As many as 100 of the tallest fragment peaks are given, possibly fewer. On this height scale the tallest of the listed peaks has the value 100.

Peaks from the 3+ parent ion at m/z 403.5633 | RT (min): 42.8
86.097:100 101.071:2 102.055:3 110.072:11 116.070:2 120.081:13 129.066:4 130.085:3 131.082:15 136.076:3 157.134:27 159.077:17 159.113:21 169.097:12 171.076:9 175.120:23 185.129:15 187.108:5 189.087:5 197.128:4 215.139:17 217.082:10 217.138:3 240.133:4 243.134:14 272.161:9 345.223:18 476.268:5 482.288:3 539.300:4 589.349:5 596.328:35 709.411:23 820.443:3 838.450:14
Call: VSALELGGHGIR
Match confidence: 99%
Other contenders: none close
Calculated mass: 1207.6673 Da
Mass error: +0.6 ppm
Explained intensity: 86%
Backbone bonds with an ion: 9 of 11
Stretches of unproven order: V1-S2, G10-I11
Annotated peaks: y1 (175.120), y3 (345.223), y4 (482.288), y5 (539.300), y6 (596.328), y7 (709.411), y8 (838.450), y9++ (476.268), b2 (187.108), y8-H2O (820.443), b2-H2O (169.097), b3-H2O (240.133), a2 (159.113), internal-SA-CO (131.082), internal-AL-CO (157.134), internal-SA (159.077), internal-AL (185.129), internal-LE-CO (215.139), internal-LE (243.134), internal-SAL (272.161), imm. L/I (86.097), imm. E (102.055), imm. H (110.072)

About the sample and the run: The biological source of the sample is Microbacterium sp. LEw-1055. Sample details: strain: Viu22. The protease used was trypsin. Instrument for these spectra: Q Exactive HF.